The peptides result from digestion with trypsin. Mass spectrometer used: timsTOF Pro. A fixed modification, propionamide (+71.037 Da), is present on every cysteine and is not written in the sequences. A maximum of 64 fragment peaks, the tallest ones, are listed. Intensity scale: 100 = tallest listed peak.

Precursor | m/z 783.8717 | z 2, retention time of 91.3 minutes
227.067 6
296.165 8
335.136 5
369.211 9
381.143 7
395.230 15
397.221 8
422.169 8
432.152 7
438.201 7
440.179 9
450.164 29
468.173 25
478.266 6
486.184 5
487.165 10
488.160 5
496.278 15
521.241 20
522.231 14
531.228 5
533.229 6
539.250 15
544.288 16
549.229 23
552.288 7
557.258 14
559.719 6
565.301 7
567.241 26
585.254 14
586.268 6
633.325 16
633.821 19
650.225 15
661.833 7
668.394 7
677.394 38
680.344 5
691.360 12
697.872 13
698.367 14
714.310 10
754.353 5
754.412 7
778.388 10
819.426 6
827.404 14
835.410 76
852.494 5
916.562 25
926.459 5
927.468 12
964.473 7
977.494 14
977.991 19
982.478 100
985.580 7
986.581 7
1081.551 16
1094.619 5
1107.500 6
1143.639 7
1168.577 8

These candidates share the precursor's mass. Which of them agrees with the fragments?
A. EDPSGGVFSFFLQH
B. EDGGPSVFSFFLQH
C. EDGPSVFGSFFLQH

C (EDGPSVFGSFFLQH). How many b and y ions match? 7 for A, 6 for B and 12 for C.

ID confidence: 99%
Identified fragments:
y3 +LQH: 397.221
y4 +F: 544.288
y5 +F: 691.360
y6 +S: 778.388
y7 +G: 835.410
y8 +F: 982.478
y9 +V: 1081.551
y10 +S: 1168.577
y11++ +P: 633.325
y12++ +G: 661.833
b5: 486.184
b6 +V: 585.254
y8-H2O: 964.473
b2-H2O: 227.067
b4-H2O: 381.143
b5-H2O: 468.173
b6-H2O: 567.241
b7-H2O: 714.310
a6: 557.258
y11++ isotope: 633.821